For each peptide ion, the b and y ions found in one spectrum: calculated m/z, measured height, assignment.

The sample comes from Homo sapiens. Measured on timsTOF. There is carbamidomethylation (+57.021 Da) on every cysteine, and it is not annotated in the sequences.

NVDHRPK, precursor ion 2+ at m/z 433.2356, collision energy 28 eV
244.1656: 36 y2
400.2667: 48 y3
537.3256: 24 y4
622.3056: 48 b5
652.3525: 100 y5
719.3583: 17 b6
751.4210: 21 y6

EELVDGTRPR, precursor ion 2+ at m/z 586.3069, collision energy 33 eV
272.1717: 79 y2
529.3205: 18 y4
586.2719: 79 b5
586.3420: 61 y5
643.2933: 100 b6
744.3410: 75 b7
900.4421: 69 b8
913.5214: 70 y8
997.4949: 13 b9

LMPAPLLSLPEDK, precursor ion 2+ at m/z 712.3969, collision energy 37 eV
342.1846: 73 b3
488.2351: 100 y4
688.3512: 41 y6
801.4352: 25 y7
914.5193: 65 y8
1011.5721: 24 y9
1082.6093: 55 y10
1179.6620: 7 y11

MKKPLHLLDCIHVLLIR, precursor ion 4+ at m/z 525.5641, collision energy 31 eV
260.1427: 46 b2
375.7529: 41 y6²⁺
401.2871: 31 y3
424.7624: 43 b7²⁺
481.3044: 53 b8²⁺
485.2905: 30 b4
512.3102: 25 y8²⁺
514.3712: 54 y4
613.4396: 100 y5
626.3657: 33 y10²⁺
682.9078: 27 y11²⁺
735.4334: 13 b6
750.4985: 22 y6
751.4372: 42 y12²⁺
856.5056: 61 y14²⁺
863.5825: 12 y7
920.5531: 26 y15²⁺
1023.6132: 46 y8
1138.6401: 33 y9

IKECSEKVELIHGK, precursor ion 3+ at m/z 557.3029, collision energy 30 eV
341.1932: 22 y3
371.2289: 5 b3
398.2398: 19 y7²⁺
454.2773: 15 y4
462.2873: 7 y8²⁺
552.2737: 9 b9²⁺
567.3613: 9 y5
570.3246: 17 y10²⁺
608.8157: 19 b10²⁺
650.3399: 16 y11²⁺
696.4039: 39 y6
714.8612: 100 y12²⁺
733.8872: 16 b12²⁺
747.3342: 19 b6
778.9087: 73 y13²⁺
795.4723: 11 y7
875.4291: 4 b7
923.5673: 9 y8
1052.6099: 18 y9
1103.5402: 17 b9
1139.6418: 10 y10
1216.6241: 3 b10
1329.7083: 10 b11

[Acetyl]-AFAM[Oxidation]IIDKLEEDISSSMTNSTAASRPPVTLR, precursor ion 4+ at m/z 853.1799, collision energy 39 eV
498.8011: 70 y9²⁺
534.3196: 30 y10²⁺
584.8435: 54 y11²⁺
585.3719: 35 y5
628.3595: 44 y12²⁺
682.4246: 31 y6
685.3810: 53 y13²⁺
735.9048: 42 y14²⁺
801.4250: 40 y15²⁺
817.9027: 76 b14²⁺
844.9410: 61 y16²⁺
888.4571: 42 y17²⁺
931.9731: 76 y18²⁺
988.5151: 100 y19²⁺
1020.9788: 51 b18²⁺
1046.0286: 54 y20²⁺
1175.0712: 48 y22²⁺

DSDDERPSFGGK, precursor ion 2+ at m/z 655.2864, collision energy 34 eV
318.0932: 56 b3
408.2242: 18 y4
433.1201: 57 b4
562.1627: 56 b5
592.3090: 72 y6
718.2639: 100 b6
748.4100: 55 y7
877.4526: 8 y8
992.4796: 73 y9
1049.4170: 52 b9
1106.4385: 58 b10
1107.5065: 38 y10
1163.4600: 23 b11